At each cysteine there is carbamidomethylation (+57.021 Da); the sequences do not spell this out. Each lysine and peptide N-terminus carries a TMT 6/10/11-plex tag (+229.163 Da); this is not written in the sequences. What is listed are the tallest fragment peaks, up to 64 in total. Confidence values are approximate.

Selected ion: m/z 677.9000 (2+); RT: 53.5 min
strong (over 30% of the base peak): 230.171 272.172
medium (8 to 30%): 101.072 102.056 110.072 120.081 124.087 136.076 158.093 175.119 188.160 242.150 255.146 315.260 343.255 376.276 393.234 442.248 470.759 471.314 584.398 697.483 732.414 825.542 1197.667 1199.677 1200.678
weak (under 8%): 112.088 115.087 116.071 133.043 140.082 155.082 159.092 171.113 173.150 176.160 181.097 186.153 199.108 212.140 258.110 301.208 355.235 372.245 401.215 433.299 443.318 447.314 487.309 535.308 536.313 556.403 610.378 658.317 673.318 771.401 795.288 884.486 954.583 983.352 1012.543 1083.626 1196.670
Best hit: IQLLQEEPR
Match probability: 99%
Next best: nothing close
Modified residues: only the fixed ones | Monoisotopic mass: 1353.7819 Da | Intensity explained: 60% | Backbone bonds with an ion: 8 of 8 | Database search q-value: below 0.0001 | Species: Mus musculus
Labelled peaks: 101.07 [imm(Q)]; 102.06 [imm(E)]; 112.09 [imm(R-NH3)]; 158.09 [y1-NH3]; 175.12 [y1]; 230.17 [tag ion]; 242.15 [int(QL)]; 255.15 [y2-NH3]; 258.11 [int(QE)]; 272.17 [y2]; 315.26 [a1]; 343.26 [b1]; 355.24 [int(QLL)]; 401.22 [y3]; 443.32 [a2]; 471.31 [b2]; 556.40 [a3]; 584.40 [b3]; 658.32 [y5]; 697.48 [b4]; 771.40 [y6]; 825.54 [b5]; 884.49 [y7]; 954.58 [b6]; 1012.54 [y8]; 1083.63 [b7]

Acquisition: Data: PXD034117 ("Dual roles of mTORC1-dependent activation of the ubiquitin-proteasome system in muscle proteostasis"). Sample origin: Mus musculus. Sample details: material: skeletal muscle. Cleaved with trypsin. Data acquired on Q Exactive HF.